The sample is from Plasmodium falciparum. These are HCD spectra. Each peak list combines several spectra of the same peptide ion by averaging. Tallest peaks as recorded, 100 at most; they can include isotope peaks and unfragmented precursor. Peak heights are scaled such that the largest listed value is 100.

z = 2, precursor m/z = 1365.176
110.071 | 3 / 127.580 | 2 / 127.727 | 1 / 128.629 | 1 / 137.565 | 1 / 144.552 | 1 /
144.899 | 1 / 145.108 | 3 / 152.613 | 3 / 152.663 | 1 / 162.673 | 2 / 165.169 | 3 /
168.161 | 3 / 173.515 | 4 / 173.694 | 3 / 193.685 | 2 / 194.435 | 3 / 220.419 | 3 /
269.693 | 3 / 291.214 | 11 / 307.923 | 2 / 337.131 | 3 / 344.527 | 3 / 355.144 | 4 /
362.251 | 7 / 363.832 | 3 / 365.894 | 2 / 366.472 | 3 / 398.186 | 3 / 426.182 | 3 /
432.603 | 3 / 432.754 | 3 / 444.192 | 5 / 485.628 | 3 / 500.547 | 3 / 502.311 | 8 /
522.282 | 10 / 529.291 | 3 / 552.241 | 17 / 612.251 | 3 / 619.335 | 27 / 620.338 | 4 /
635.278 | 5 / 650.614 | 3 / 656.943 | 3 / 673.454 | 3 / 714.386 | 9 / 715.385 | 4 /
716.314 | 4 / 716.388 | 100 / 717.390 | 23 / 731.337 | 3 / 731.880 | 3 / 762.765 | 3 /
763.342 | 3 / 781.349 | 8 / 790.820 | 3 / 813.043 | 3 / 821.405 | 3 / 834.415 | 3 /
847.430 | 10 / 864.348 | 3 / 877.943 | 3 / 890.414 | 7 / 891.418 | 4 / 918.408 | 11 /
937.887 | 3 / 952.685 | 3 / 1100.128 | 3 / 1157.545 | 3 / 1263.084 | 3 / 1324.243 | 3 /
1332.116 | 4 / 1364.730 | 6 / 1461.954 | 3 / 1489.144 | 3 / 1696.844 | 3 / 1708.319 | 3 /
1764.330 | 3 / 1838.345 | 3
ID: [+144.1021]-YEDTQHILC[+57.0215]HLNITMPPC[+57.0215]AK[+144.1021] (prob. 0.90)
Molecular formula: C113[13C]6H189N31[15N]2O34S3; Calculated monoisotopic mass: 2728.3379 Da; Intensity explained: 59%; Bonds covered: 9 of 19; Order taken from the database: Y1-D3, T4-Q5, I7-T14
Peak labels: 110.071 imm(H), 145.108 whole tag, 291.214 y1, 355.144 internal PPC[+57.0215], 362.251 y2, 426.182 internal PPC[+57.0215]A, 522.282 y3, 552.241 b3, 619.335 y4, 620.338 y4 13C, 635.278 b4-H2O, 716.388 y5, 717.390 y5 13C, 763.342 b5-H2O, 781.349 b5, 847.430 y6, 890.414 a6, 891.418 a6 13C, 918.408 b6